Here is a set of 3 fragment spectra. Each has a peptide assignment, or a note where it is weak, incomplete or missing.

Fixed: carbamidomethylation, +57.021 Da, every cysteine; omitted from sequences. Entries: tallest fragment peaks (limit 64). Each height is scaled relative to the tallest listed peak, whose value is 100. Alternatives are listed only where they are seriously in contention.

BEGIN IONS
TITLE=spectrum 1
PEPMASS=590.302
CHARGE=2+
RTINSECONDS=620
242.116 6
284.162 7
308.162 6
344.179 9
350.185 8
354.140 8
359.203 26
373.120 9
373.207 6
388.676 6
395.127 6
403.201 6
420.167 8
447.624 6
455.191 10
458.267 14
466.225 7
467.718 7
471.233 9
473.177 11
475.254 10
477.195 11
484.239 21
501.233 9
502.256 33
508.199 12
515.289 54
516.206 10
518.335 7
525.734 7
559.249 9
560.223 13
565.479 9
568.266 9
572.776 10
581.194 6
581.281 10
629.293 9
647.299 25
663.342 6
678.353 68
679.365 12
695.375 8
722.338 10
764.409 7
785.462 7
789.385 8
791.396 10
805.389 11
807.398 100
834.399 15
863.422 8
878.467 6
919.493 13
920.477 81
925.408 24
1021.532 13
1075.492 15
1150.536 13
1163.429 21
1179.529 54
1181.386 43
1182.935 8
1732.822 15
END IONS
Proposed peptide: ASTLEYGVPSR (0.75) or other (0.25)
Labelled peaks: 242.116: b3-H2O | 284.162: int. VPS | 344.179: int. TLE | 359.203: y3 | 373.207: b4 | 458.267: y4 | 484.239: b5-H2O | 502.256: b5 | 515.289: y5 | 647.299: b6-H2O | 678.353: y6 | 722.338: b7 | 789.385: y7-H2O | 807.398: y7 | 920.477: y8 | 1021.532: y9

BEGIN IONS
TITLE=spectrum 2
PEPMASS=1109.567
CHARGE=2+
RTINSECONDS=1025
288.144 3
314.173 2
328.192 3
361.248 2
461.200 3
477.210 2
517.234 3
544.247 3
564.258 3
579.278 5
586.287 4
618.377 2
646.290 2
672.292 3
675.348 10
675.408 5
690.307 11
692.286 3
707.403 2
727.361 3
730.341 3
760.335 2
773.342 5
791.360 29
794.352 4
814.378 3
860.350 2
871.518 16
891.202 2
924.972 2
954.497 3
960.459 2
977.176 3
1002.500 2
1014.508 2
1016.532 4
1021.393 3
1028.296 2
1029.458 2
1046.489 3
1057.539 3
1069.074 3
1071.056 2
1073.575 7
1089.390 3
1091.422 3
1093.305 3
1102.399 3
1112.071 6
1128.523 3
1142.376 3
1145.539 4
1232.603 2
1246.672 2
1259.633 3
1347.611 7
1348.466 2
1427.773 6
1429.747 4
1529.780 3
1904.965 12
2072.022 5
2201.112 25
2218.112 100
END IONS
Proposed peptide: DVVM(+15.99)TQTPASVSDPVGGTVTIK (0.75) or other (0.25)
Labelled peaks: 314.173: b3 | 361.248: y3 | 461.200: b4 | 544.247: b5-H2O | 618.377: y6 | 672.292: b6-H2O | 675.408: y7 | 690.307: b6 | 727.361: b7-CH4SO | 773.342: b7-H2O | 791.360: b7 | 871.518: y9 | 1002.500: y20²⁺ | 1029.458: b10-NH3 | 1046.489: b10 | 1073.575: y11 | 1128.523: b11-NH3 | 1145.539: b11 | 1232.603: b12 | 1347.611: b13 | 1427.773: y15 | 1904.965: y19 | 2072.022: b21 | 2218.112: precursor

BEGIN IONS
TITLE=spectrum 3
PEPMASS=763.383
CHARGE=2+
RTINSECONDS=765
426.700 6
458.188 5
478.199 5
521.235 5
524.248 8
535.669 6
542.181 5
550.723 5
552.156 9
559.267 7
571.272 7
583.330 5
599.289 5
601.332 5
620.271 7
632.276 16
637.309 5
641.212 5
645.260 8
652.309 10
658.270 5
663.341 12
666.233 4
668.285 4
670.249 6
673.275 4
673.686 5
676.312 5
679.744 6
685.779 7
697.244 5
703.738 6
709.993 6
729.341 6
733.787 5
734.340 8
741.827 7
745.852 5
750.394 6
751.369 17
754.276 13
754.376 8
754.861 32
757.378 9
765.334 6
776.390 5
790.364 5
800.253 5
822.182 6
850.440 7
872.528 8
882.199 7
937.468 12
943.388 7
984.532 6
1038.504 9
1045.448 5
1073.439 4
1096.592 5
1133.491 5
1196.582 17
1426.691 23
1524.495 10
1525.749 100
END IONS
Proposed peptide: VTQ(+0.98)GTTSVVQSFN(+0.98)R (0.80) or VTQGTTSVVQSFN(+0.98)R via the M+1 peak (0.10)
Deamidation and a 13C precursor both add about 1 Da.
Labelled peaks (top candidate): 524.248: y4 | 571.272: b6-H2O | 652.309: y5 | 676.312: b7 | 734.340: y6-NH3 | 751.369: y6 | 754.376: precursor-H2O²⁺ | 754.861: precursor-NH3²⁺ | 757.378: b8-H2O | 850.440: y7 | 937.468: y8 | 1038.504: y9 | 1196.582: y11 | 1426.691: y13 | 1525.749: precursor

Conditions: The sample comes from Mus musculus. The study asks whether the RNA-binding protein CPEB1 interacts with the translation machinery and whether this depends on its phosphorylation. C2C12 myoblasts were transfected with mVenus-tagged wild-type CPEB1 or a phospho-dead mutant (T171A, S177A). Lysates were immunoprecipitated with an mVenus antibody or control IgG, and the precipitates were analysed by mass spectrometry to identify interacting proteins. Recorded for this sample: strain: C2C12; material: myoblast cells; treatment: mVenus antibody immunoprecipitation; time: 48 hours after transfection; medium: DMEM with 10% fetal bovine serum. For digestion, trypsin was used. Spectra were acquired on timsTOF Pro.